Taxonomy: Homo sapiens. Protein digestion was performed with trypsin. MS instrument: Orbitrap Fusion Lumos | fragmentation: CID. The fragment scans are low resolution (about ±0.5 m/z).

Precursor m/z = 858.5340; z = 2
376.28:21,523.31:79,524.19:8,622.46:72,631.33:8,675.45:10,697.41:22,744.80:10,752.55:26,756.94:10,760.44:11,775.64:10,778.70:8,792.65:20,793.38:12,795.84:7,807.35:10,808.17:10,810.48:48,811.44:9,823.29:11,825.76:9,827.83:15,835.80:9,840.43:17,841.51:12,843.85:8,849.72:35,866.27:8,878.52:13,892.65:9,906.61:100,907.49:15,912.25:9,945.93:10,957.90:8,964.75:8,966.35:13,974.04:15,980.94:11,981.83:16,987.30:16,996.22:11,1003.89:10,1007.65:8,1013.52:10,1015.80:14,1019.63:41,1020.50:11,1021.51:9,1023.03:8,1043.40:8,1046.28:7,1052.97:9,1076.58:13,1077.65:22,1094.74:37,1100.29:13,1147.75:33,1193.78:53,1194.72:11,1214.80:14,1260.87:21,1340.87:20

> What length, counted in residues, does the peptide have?
14 residues.

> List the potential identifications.
VISGVLQLGNIVFK[TMT6plex] (almost certain, 99%)

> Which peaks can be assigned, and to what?
- 376.28: y1
- 523.31: y2
- 622.46: y3
- 906.61: y6
- 1019.63: y7
- 1147.75: y8
- 1260.87: y9
- 631.33: y9^2
- 752.55: y12^2
- 697.41: b7
- 810.48: b8
- 1094.74: b11
- 1193.78: b12
- 1340.87: b13
- 1077.65: b11-NH3
- 849.72: parent-H2O^2
- 524.19: y2 13C
- 811.44: b8 13C
- 907.49: y6 13C
- 1020.50: y7 13C
- 1194.72: b12 13C

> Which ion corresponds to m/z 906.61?
The ion observed at m/z 906.61 is y6. It represents the last 6 residues (GNIVFK), charge 1+.

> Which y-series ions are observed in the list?
y1, y2, y3, y6, y7, y8, y9 and y12.

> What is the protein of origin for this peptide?
Myosin-9 (MYH9, P35579), residues 342 to 355.

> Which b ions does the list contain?
b7, b8, b11, b12 and b13.